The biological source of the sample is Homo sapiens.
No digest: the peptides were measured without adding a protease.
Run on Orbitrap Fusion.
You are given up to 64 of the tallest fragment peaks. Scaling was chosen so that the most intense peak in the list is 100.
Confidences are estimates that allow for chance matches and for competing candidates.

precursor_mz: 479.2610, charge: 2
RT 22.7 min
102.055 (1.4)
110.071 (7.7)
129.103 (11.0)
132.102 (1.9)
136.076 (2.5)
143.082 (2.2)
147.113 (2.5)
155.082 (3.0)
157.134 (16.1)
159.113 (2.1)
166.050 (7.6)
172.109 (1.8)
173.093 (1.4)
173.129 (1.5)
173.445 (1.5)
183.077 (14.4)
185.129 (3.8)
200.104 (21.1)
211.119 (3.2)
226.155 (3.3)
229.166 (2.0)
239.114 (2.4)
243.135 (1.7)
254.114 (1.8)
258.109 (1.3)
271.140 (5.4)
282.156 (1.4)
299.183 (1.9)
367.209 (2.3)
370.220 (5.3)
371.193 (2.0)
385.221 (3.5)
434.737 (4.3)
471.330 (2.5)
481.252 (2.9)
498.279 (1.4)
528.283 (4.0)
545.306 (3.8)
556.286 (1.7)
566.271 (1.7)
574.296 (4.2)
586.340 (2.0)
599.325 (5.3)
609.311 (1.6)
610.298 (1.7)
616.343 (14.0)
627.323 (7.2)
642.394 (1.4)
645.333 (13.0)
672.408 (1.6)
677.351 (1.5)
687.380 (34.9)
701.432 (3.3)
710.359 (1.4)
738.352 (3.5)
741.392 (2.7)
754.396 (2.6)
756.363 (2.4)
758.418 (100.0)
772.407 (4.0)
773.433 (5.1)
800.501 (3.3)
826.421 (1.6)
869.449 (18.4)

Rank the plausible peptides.
AQAAARQEL [99%]

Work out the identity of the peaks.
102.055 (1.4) E immonium
110.071 (7.7) none
129.103 (11.0) none
132.102 (1.9) y1
136.076 (2.5) none
143.082 (2.2) internal AA
147.113 (2.5) none
155.082 (3.0) none
157.134 (16.1) none
159.113 (2.1) none
166.050 (7.6) none
172.109 (1.8) a2
173.093 (1.4) none
173.129 (1.5) none
173.445 (1.5) none
183.077 (14.4) b2-NH3
185.129 (3.8) none
200.104 (21.1) b2
211.119 (3.2) none
226.155 (3.3) none
229.166 (2.0) none
239.114 (2.4) none
243.135 (1.7) y2-H2O
254.114 (1.8) b3-NH3
258.109 (1.3) internal QE
271.140 (5.4) b3
282.156 (1.4) none
299.183 (1.9) internal AAR
367.209 (2.3) none
370.220 (5.3) internal AAAR
371.193 (2.0) y3-H2O
385.221 (3.5) none
434.737 (4.3) y8-H2O²⁺
471.330 (2.5) none
481.252 (2.9) none
498.279 (1.4) none
528.283 (4.0) y4-NH3
545.306 (3.8) y4
556.286 (1.7) none
566.271 (1.7) none
574.296 (4.2) none
586.340 (2.0) none
599.325 (5.3) none
609.311 (1.6) none
610.298 (1.7) none
616.343 (14.0) y5
627.323 (7.2) none
642.394 (1.4) none
645.333 (13.0) none
672.408 (1.6) none
677.351 (1.5) none
687.380 (34.9) y6
701.432 (3.3) none
710.359 (1.4) none
738.352 (3.5) none
741.392 (2.7) y7-NH3
754.396 (2.6) none
756.363 (2.4) none
758.418 (100.0) y7
772.407 (4.0) none
773.433 (5.1) none
800.501 (3.3) none
826.421 (1.6) b8
869.449 (18.4) y8-NH3

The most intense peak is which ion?
The signal at m/z 758.418 corresponds to y7, namely the last 7 residues (AAARQEL), charge 1+.

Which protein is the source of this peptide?
Selenoprotein N (SELENON, Q9NZV5), residues 55 to 63.

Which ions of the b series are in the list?
b2, b3 and b8.